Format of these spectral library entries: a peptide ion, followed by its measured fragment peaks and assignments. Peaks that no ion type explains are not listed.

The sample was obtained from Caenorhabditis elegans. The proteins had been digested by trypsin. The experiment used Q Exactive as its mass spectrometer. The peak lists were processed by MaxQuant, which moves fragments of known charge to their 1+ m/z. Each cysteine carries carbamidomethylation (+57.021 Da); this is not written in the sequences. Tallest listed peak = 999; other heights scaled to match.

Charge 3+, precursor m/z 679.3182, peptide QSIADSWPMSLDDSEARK
147.112 37 y1
159.092 206 immonium W
173.128 15 int. SI-CO
188.104 23 a2
198.087 26 b2-H2O
199.071 30 b2-NH3
201.123 32 int. SI
216.097 30 b2
311.170 34 b3-H2O
312.156 42 b3-NH3
316.131 27 int. PMS
497.230 24 b5-H2O
584.268 44 b6-H2O
590.324 37 y5
705.352 90 y6
717.825 18 y12^2
752.343 21 y13-H2O^2
770.345 94 b7-H2O
820.381 98 y7
933.471 33 y8
1020.503 169 y9
1151.528 35 y10
1248.588 999 y11
Chance of being right: 99%

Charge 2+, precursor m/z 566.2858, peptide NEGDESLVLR
175.118 179 y1
216.098 341 a2
226.081 111 b2-H2O
244.092 169 b2
288.204 73 y2
500.357 79 y4
587.387 159 y5
716.430 115 y6
888.477 999 y8
Chance of being right: 99%

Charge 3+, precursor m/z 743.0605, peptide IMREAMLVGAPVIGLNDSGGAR
175.118 72 y1
226.118 76 int. GAP
246.156 268 y2
447.229 158 y5
562.254 42 y6
676.298 257 y7
732.349 35 b6
789.385 234 y8
845.438 142 b7
846.404 978 y9
944.509 50 b8
959.486 419 y10
1044.563 231 a10
1072.564 999 b10
1155.612 463 y12
Chance of being right: 99%

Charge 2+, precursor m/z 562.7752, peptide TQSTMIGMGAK
147.112 144 y1
212.100 47 b2-H2O
213.087 41 b2-NH3
218.150 43 y2
230.113 436 b2
258.144 35 y3-NH3
275.170 119 y3
406.209 29 y4
463.235 330 y5
503.250 35 y10-H2O^2
576.315 191 y6
707.357 131 y7
808.399 89 y8
895.436 999 y9
1006.467 85 y10-NH3
Chance of being right: 99%